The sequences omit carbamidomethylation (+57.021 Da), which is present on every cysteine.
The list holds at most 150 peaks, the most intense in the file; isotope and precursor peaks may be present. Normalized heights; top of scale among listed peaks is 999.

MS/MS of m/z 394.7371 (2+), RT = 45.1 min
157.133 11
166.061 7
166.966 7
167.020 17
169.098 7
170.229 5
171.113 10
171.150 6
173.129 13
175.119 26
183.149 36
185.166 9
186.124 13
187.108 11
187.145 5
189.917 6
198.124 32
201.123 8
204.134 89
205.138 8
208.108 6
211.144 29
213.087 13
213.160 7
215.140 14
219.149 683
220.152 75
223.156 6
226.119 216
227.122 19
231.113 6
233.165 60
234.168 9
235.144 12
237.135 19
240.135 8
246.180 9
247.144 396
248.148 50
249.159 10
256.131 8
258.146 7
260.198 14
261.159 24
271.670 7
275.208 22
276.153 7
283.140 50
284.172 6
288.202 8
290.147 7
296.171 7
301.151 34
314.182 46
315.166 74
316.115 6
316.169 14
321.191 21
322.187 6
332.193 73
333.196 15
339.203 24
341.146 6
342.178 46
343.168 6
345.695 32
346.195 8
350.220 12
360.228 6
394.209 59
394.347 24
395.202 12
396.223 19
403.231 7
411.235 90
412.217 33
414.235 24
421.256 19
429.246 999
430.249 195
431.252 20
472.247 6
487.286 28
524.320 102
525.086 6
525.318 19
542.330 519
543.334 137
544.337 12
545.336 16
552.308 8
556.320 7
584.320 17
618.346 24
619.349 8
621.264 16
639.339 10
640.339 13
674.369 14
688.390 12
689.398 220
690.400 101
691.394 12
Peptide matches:
1. VFLPQGK - secure, 99%
PTMs: none
Calculated mass: 787.4592 Da
Precursor error: +0.5 ppm
Intensity explained: 82%
Bonds covered: 5 of 6
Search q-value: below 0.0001
Residues the ladder does not order: G6-K7
Ions assigned: 204.134: y2; 332.193: y3; 429.246: y4; 542.330: y5; 271.670: y5++; 689.398: y6; 247.144: b2; 360.228: b3; 186.124: y2-H2O; 187.108: y2-NH3; 314.182: y3-H2O; 315.166: y3-NH3; 411.235: y4-H2O; 412.217: y4-NH3; 219.149: a2; 183.149: int LP-CO; 198.124: int PQ-CO; 211.144: int LP; 226.119: int PQ; 233.165: int FL-CO; 261.159: int FL; 283.140: int PQG; 339.203: int LPQ; 396.223: int LPQG; 205.138: y2 13C; 220.152: a2 13C; 227.122: int PQ 13C; 234.168: int FL-CO 13C; 248.148: b2 13C; 316.169: y3-NH3 13C; 333.196: y3 13C; 430.249: y4 13C; 431.252: y4 13C2; 543.334: y5 13C; 544.337: y5 13C2; 690.400: y6 13C

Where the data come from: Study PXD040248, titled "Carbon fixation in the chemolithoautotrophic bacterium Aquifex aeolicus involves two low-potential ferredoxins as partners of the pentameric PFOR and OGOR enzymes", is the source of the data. Biological source: Aquifex aeolicus. Experimental condition: strain: VF5; material: cells; medium: SME mineral medium with thiosulfate under H2/CO2; time: late exponential phase; extract: total protein extract (5% SDS), S-Trap digestion. Cleaved with trypsin. Mass spectrometer: Q Exactive. Fragmentation method: HCD.